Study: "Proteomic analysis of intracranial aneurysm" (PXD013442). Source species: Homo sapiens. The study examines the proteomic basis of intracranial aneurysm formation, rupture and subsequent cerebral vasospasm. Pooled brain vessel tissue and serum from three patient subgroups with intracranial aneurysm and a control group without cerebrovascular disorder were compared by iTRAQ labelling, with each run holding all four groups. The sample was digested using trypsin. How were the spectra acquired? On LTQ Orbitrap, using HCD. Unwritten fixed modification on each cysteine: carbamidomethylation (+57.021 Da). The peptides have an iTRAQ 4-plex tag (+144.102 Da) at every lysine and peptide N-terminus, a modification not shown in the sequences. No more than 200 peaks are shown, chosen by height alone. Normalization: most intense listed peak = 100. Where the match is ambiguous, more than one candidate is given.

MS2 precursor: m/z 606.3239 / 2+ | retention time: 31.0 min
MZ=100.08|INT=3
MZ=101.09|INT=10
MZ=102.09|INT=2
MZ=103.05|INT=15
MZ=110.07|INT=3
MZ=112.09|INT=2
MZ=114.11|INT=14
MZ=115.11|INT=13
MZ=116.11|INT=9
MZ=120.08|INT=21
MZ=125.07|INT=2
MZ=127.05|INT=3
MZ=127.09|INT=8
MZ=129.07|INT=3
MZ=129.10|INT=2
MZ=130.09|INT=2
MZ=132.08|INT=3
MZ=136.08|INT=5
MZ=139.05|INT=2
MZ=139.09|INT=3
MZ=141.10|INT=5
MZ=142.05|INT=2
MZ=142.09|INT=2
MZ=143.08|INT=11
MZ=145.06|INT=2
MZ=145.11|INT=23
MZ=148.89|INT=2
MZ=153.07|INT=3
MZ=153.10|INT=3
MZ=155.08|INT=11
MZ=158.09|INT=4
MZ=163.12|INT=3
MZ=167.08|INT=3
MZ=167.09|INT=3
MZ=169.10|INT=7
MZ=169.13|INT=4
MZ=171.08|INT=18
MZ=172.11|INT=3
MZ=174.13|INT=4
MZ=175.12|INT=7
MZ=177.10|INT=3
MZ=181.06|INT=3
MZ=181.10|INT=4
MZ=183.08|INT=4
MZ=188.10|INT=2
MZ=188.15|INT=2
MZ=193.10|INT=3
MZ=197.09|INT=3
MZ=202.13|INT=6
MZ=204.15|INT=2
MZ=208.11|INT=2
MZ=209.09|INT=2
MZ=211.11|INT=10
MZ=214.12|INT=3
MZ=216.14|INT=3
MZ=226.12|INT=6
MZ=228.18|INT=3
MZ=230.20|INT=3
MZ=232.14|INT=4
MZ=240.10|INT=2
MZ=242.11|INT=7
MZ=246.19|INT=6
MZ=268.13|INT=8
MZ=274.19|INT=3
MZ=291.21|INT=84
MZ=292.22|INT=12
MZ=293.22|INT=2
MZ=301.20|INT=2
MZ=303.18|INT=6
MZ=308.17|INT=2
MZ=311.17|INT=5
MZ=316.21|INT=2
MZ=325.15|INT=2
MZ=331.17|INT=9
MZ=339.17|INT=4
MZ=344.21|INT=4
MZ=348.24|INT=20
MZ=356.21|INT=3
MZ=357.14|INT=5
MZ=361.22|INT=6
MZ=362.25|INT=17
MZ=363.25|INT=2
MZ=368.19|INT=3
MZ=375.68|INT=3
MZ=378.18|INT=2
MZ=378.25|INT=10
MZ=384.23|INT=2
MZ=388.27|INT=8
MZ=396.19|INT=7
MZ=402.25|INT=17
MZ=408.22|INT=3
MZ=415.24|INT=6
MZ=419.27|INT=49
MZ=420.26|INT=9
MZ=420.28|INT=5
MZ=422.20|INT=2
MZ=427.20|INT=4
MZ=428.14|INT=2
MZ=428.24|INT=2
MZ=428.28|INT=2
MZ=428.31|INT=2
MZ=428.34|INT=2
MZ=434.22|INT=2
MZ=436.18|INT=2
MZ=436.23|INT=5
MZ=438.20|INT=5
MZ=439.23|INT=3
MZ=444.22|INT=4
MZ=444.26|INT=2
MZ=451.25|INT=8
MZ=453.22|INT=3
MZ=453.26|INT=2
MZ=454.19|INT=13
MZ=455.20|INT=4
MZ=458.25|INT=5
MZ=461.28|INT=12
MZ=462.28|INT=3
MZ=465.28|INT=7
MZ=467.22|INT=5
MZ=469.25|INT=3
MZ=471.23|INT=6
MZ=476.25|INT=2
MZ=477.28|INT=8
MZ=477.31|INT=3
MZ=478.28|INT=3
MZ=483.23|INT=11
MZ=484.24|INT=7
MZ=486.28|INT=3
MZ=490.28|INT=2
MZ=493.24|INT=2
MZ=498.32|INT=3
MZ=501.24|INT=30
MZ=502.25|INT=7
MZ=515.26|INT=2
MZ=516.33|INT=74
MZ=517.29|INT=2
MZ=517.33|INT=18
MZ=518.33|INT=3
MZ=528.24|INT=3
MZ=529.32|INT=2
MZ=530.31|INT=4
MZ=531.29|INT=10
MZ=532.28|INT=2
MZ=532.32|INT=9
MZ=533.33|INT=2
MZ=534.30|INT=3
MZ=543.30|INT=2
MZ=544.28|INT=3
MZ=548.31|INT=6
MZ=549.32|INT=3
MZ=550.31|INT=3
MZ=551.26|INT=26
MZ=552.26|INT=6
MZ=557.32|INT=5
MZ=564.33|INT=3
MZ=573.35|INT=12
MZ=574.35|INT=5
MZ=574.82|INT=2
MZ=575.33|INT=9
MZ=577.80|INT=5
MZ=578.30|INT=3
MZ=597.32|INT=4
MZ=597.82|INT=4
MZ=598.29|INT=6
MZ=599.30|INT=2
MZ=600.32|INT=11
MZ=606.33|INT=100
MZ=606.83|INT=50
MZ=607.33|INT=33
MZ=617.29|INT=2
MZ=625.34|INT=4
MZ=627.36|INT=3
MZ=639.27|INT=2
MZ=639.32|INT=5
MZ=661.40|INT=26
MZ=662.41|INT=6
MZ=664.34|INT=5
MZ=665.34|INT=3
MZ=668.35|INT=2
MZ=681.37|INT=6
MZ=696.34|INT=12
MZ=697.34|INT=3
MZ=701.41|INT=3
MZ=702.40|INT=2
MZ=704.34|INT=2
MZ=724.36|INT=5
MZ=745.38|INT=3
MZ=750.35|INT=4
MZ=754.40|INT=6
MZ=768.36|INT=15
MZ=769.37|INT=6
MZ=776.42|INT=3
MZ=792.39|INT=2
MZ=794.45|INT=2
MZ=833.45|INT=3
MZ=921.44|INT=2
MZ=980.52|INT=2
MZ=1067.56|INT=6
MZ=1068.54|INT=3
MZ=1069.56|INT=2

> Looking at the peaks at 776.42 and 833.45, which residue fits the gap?
Peak-to-peak difference 57.03; matches glycine (G), residue mass 57.02.

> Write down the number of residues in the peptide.
Residue count: 8.

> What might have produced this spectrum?
SFGDLQEK
How sure: 99%
Alternatives: none

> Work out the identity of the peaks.
606.33 prec(2+), 291.21 y1, 606.83 prec(2+) M+1, 607.33 prec(2+) M+2, 551.26 b4, 661.40 y4, 145.11 whole tag, 120.08 Imm-F, 402.25 y2-H2O, 114.11 tag reporter, 115.11 tag reporter, 292.22 y1 M+1, 531.29 y3-NH3, 116.11 tag reporter, 420.26 y2, 548.31 y3, 662.41 y4 M+1, 552.26 b4 M+1, 664.34 b5, 436.23 b3, 597.82 prec-NH3(2+), 232.14 b1, 597.32 prec-H2O(2+), 530.31 y3-H2O, 274.19 y1-NH3, 549.32 y3 M+1, 408.22 y6-H2O(2+), 776.42 y5, 665.34 b5 M+1, 833.45 y6, 293.22 y1 M+2, 980.52 y7, 204.15 a1, 792.39 b6, 921.44 b7

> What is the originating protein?
Collagen alpha-3(VI) chain (COL6A3, P12111), residues 407 to 414.

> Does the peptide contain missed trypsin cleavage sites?
No.

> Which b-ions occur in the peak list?
b1, b3, b4, b5, b6 and b7.

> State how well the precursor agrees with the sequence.
m/z calculated: 606.3291. Resulting error: -8.7 ppm.